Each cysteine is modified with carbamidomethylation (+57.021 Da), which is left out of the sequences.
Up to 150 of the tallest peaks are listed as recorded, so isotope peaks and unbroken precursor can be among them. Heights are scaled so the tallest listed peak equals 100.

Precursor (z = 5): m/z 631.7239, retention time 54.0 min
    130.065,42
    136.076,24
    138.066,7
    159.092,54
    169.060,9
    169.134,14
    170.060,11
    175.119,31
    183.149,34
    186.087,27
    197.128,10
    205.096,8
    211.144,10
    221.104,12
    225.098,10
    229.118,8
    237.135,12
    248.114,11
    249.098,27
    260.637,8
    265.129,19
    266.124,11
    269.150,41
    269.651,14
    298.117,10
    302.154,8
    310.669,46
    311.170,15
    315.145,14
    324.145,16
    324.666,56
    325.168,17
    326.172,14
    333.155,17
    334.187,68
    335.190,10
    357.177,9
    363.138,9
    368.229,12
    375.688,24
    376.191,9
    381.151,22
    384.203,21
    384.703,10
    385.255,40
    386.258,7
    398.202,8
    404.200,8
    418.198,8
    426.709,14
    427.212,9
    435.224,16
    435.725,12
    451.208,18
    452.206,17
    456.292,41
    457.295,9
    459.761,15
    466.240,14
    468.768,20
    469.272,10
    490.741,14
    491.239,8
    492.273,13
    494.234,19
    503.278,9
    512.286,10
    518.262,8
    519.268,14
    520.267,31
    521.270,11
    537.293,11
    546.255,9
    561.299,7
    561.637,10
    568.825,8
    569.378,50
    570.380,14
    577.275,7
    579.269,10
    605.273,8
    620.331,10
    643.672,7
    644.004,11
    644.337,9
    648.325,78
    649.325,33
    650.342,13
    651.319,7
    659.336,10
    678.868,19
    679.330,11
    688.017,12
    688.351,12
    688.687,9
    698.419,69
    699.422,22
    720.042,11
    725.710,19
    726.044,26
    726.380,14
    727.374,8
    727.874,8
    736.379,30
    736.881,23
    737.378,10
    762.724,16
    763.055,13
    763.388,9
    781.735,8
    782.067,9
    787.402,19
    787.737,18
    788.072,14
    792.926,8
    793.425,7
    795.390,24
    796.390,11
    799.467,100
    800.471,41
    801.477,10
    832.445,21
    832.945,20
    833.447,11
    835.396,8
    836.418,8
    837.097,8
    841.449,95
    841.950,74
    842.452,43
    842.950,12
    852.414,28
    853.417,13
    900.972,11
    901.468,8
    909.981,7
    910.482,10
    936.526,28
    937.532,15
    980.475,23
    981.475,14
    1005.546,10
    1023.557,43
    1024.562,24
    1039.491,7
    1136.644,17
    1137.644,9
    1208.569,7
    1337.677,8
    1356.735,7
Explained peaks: Imm-Y = 136.08; Imm-W = 159.09; a2 = 169.13; y1 = 175.12; int. PI-CO = 183.15; int. GQ = 186.09; b2 = 197.13; int. FG = 205.10; int. PI = 211.14; int. SH = 225.10; int. LD = 229.12; int. VH = 237.14; b4++ = 260.64; int. QH = 266.12; int. WQ = 315.15; int. HW = 324.15; b5++ = 324.67; b5++ iso1 = 325.17; int. PID = 326.17; int. QFG = 333.16; b3 = 334.19; b3 iso1 = 335.19; int. QLD = 357.18; y3-NH3 = 368.23; int. DQH = 381.15; y3 = 385.26; y3 iso1 = 386.26; b6++ = 398.20; b7-NH3++ = 418.20; b7++ = 426.71; b7++ iso1 = 427.21; int. HWQ = 452.21; y4 = 456.29; y4 iso1 = 457.30; y8-H2O++ = 459.76; y8++ = 468.77; y8++ iso1 = 469.27; b8++ = 490.74; b8++ iso1 = 491.24; a4 = 492.27; int. LDQH = 494.23; y9-H2O++ = 503.28; y9++ = 512.29; b4 = 520.27; b4 iso1 = 521.27; int. PIDGY = 546.26; y15+++ = 561.30; y15+++ iso1 = 561.64; y10++ = 568.83; y5 = 569.38; y5 iso1 = 570.38; a5 = 620.33; b5 = 648.33; b5 iso1 = 649.33; int. PIDGYL = 659.34; y12++ = 678.87; y18+++ = 688.02; y18+++ iso1 = 688.35; y18+++ iso2 = 688.69; y6 = 698.42; y6 iso1 = 699.42; y19+++ = 725.71; y19+++ iso1 = 726.04; y19+++ iso2 = 726.38; y13-H2O++ = 727.37; y13-NH3++ = 727.87; y13++ = 736.38; y13++ iso1 = 736.88; y13++ iso2 = 737.38; y21+++ = 787.40; y21+++ iso1 = 787.74; y21+++ iso2 = 788.07; y14++ = 792.93; y14++ iso1 = 793.43; b6 = 795.39; b6 iso1 = 796.39; y7 = 799.47; y7 iso1 = 800.47; y7 iso2 = 801.48; y15-H2O++ = 832.45; y15-H2O++ iso1 = 832.95; y15-H2O++ iso2 = 833.45; b7-NH3 = 835.40; y15++ = 841.45; y15++ iso1 = 841.95; y15++ iso2 = 842.45; y15++ iso3 = 842.95; b7 = 852.41; b7 iso1 = 853.42; y16-H2O++ = 900.97; y16-H2O++ iso1 = 901.47; y16++ = 909.98; y16++ iso1 = 910.48; y8 = 936.53; y8 iso1 = 937.53; b8 = 980.48; b8 iso1 = 981.48; y9-H2O = 1005.55; y9 = 1023.56; y9 iso1 = 1024.56; y10 = 1136.64; y10 iso1 = 1137.64; y12 = 1356.74
Call: PVHWQFGQLDQHPIDGYLSHTELAPLR (almost certain)
Formula: C145H212N40O40
Calculated monoisotopic mass: 3153.5785 Da
Error: +1.5 ppm
Explained intensity: 77%
Bond coverage: 22 of 26
Protein: SPARC (Sparc, P07214)
Observed mass: 3153.583 Da
Cleavage: one end was not made by the enzyme
Residues the ladder does not order: P1-V2, D10-Q11, G16-Y17, P25-L26

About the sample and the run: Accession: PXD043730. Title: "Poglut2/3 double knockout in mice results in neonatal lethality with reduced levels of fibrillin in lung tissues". The sample analysed here came from Mus musculus. The protein sample was treated with trypsin for digestion. The spectra come from Q Exactive, and fragmentation was by HCD.